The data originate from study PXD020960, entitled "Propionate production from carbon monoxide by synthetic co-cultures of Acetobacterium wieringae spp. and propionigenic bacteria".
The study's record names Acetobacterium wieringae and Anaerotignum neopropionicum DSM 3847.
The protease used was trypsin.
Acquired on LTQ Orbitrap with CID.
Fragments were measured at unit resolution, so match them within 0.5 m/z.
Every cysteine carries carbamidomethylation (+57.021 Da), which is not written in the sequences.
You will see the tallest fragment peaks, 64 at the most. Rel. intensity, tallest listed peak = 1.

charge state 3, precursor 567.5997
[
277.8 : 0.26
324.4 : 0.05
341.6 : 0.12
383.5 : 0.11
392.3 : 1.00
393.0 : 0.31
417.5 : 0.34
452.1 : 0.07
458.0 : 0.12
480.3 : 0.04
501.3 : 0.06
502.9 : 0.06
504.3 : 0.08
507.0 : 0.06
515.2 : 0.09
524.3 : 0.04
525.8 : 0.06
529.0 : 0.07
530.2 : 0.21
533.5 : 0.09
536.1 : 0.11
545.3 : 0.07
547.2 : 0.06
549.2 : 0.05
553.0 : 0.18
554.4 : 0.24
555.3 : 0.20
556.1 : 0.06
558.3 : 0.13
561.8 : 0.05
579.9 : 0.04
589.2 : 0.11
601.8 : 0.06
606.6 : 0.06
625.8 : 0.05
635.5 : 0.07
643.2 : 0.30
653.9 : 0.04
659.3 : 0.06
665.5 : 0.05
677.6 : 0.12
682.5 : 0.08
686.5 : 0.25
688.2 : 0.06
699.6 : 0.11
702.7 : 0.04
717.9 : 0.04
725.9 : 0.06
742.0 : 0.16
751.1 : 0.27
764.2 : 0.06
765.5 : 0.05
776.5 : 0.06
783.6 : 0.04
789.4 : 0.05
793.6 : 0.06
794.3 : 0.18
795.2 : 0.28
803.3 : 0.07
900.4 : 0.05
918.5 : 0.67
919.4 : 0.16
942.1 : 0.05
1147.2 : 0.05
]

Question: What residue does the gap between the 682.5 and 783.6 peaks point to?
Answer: Difference 101.1, in line with threonine (T) (residue mass 101.0).

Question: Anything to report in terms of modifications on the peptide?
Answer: Modifications to report: none.

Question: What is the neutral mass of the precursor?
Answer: The neutral mass is 1699.777 Da, from (m/z − 1.00728) × 3.

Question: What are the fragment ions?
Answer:
| m/z | ion |
|---|---|
| 417.5 | y3 +IER |
| 554.4 | y4 +H |
| 277.8 | y4²⁺ |
| 682.5 | y6 +GA |
| 783.6 | y7 +T |
| 392.3 | y7²⁺ |
| 686.5 | y12²⁺ |
| 458.0 | y12³⁺ |
| 751.1 | y13²⁺ +E |
| 794.3 | y14²⁺ +S |
| 918.5 | b8 |
| 699.6 | b13²⁺ |
| 764.2 | b14²⁺ +E |
| 665.5 | y6-NH3 |
| 383.5 | y7-H2O²⁺ |
| 677.6 | y12-H2O²⁺ |
| 742.0 | y13-H2O²⁺ |
| 530.2 | y14³⁺ or b10-H2O²⁺ |
| 643.2 | y11²⁺ or b12²⁺ |
| 919.4 | b8 isotope |

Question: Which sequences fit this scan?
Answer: LSESRDDDTGAHIER 99%